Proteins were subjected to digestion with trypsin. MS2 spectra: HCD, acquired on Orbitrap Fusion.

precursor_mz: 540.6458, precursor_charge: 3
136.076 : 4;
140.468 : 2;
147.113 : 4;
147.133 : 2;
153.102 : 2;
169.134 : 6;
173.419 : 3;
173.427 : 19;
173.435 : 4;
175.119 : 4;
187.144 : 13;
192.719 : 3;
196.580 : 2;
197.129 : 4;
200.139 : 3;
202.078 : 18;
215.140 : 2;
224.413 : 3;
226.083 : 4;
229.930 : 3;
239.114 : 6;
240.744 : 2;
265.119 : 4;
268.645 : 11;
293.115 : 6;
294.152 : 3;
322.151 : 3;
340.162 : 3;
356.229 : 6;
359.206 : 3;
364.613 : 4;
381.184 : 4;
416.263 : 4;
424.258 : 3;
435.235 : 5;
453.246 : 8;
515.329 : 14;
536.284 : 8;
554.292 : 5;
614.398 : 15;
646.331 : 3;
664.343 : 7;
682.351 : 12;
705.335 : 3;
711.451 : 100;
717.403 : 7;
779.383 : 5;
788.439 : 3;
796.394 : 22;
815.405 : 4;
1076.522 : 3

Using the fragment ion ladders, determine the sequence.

Precursor m/z = 540.6458, charge = 3+, neutral mass = 1618.916 Da.

Reading the y ions from the C-terminus, with water plus a proton (19.018) as the start:
y1 175.119: +156.101 = R
y3 416.263: +241.144 = possibly L/I + Q (order not shown)
y4 515.329: +99.066 = V
y5 614.398: +99.069 = V
y6 711.451: +97.053 = P
What is left from the last y ion to MH+: 908.47 = a gap (residues unknown)

b ladder, read from the N-terminal end, beginning with a proton (1.007):
b2 239.114: +238.107 = possibly H + T (order not shown)
b3 340.162: +101.048 = T
b4 453.246: +113.084 = L/I
b5 554.292: +101.046 = T
b6 682.351: +128.059 = Q
b7 796.394: +114.043 = N

From b 796.394, y 711.451 and the neutral mass: 113.09 = L/I

From these steps alone: (238.107 Da)TLTQNLPVV(241.144 Da)R. L is written for L/I.

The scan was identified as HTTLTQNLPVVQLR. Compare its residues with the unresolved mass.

HT weighs 238.107, for the gap of 238.107.
QL weighs 241.143, for the gap of 241.144.
Its calculated mass is 1618.915 Da, and the precursor gives 1618.916.

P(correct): 0.99
Assignments: 711.45 is y(6) | 796.39 is b(7) | 614.40 is y(5) | 515.33 is y(4) | 187.14 is internal-TL-CO | 682.35 is b(6) | 268.65 is b(5)-H2O++ | 453.25 is b(4) | 536.28 is b(5)-H2O | 664.34 is b(6)-H2O | 169.13 is internal-PV-CO | 356.23 is y(6)++ | 239.11 is b(2) | 554.29 is b(5) | 435.24 is b(4)-H2O | 416.26 is y(3) | 197.13 is internal-PV | 175.12 is y(1) | 424.26 is internal-NLPV | 322.15 is b(3)-H2O | 340.16 is b(3) | 215.14 is internal-TL